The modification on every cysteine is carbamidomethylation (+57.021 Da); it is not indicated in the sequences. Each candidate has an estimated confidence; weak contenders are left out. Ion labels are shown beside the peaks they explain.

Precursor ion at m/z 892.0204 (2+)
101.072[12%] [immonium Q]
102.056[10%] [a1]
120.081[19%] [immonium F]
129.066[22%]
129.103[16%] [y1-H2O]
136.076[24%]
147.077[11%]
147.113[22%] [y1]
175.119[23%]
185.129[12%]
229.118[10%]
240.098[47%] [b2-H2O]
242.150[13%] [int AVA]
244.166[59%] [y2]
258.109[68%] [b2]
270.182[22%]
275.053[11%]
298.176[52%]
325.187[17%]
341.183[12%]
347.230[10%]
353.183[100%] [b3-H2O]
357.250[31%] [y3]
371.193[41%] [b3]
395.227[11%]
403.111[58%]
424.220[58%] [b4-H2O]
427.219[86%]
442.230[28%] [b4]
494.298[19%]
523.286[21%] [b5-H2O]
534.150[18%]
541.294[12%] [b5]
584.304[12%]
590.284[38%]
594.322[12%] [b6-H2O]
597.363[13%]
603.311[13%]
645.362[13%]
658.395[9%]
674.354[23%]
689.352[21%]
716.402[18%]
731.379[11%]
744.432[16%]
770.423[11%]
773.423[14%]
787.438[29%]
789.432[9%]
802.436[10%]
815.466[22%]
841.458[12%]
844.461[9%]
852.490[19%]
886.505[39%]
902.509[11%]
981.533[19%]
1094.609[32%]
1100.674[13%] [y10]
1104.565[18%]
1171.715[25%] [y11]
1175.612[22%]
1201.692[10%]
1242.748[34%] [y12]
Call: EQLAVAAFAEALLVIPK (confident)
Theoretical neutral mass: 1782.0291 Da
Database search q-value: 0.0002
Source protein: T-complex protein 1 subunit alpha (Tb11.01.8510, Q381B0)
Position in protein: 391-407
Protein's organism: Trypanosoma brucei
Observed mass: 1782.026 Da
Order not shown by the fragments: E1-Q2, F8-V14

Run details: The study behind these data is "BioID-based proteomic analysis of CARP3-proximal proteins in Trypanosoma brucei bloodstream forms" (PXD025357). Biological source: Trypanosoma brucei. Conditions of this sample: material: cells; time: bloodstream form. Digest: trypsin. Spectra were acquired on Q Exactive. Fragment peaks have been charge-reduced to 1+ wherever their charge could be determined.